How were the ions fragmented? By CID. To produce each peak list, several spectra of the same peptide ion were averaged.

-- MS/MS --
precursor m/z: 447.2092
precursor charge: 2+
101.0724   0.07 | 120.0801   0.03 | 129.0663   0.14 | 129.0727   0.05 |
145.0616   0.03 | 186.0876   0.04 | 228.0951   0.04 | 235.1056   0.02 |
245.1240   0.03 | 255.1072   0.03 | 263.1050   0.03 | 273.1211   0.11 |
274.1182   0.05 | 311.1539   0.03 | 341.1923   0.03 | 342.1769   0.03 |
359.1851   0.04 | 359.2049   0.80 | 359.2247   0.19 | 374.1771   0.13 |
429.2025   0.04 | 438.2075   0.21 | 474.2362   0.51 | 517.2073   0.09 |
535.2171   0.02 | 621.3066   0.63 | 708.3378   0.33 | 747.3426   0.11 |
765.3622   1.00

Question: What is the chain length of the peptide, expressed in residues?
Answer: The peptide is 9 residues long.

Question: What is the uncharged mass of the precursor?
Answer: 892.404 Da, obtained as 2 × (m/z − 1.00728).

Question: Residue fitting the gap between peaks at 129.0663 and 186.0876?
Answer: Observed difference: 57.0213. Matching residue: glycine (G). Residue mass: 57.0215.

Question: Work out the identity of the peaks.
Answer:
y7 765.3622
y3 359.2049
y5 621.3066
y4 474.2362
y6 708.3378
prec-H2O++ 438.2075
b2 129.0663
y7-H2O++ 374.1771
b4 273.1211
y7-H2O 747.3426
b6-H2O 517.2073
a2 101.0724
b3 186.0876
int FD 263.1050
y3-NH3 342.1769
b4-H2O 255.1072
y5++ 311.1539
int GS 145.0616
F immonium 120.0801
y3-H2O 341.1923
y2-NH3 245.1240
int SF 235.1056
b6 535.2171

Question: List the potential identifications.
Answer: GAGSFDPSR [almost certain]

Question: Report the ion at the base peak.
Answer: You are looking at y7 at m/z 765.3622, which corresponds to the last 7 residues (GSFDPSR), charge 1+.